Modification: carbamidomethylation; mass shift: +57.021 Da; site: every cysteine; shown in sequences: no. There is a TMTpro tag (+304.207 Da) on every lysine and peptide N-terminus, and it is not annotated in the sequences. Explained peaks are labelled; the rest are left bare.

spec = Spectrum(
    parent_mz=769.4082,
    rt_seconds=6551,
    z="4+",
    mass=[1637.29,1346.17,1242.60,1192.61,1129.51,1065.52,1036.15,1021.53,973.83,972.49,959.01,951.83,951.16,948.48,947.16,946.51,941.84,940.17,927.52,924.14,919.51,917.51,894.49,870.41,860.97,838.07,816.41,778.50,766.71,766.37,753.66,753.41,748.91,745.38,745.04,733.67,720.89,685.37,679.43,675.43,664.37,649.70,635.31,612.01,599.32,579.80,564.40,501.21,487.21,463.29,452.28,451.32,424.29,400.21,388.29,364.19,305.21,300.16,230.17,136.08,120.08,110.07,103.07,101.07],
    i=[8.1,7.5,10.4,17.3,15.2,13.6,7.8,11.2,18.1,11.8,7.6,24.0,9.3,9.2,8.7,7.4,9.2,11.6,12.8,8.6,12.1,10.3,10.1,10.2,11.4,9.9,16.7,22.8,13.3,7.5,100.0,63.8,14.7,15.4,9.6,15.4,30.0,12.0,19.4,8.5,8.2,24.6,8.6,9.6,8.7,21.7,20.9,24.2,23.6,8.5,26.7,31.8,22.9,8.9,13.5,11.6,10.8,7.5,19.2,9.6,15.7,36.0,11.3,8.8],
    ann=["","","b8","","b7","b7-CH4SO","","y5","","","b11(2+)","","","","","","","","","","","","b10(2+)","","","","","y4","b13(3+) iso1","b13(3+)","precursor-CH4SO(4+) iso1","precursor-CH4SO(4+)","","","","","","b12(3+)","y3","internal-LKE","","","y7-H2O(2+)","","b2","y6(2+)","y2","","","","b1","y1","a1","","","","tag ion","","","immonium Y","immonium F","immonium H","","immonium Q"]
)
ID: FM[+15.9949]QASEDLLKEHY[+79.9663]VDLK
How sure: 0.99
Chemical formula: C117[13C]21H220N25[15N]6O42PS
Share of listed intensity explained: 52%
Bond coverage: 11 of 16
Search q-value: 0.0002
Observed mass: 3073.604 Da
Stretches of unproven order: Q3-D7, L9-K10

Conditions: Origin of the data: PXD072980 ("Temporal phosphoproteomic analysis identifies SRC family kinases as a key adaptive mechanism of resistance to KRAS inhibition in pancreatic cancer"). The sample was prepared from Homo sapiens. Sample details: material: pancreatic cancer cells. Peptides were produced with trypsin as the protease. Precursors were fragmented using HCD; instrument: Orbitrap Exploris 480.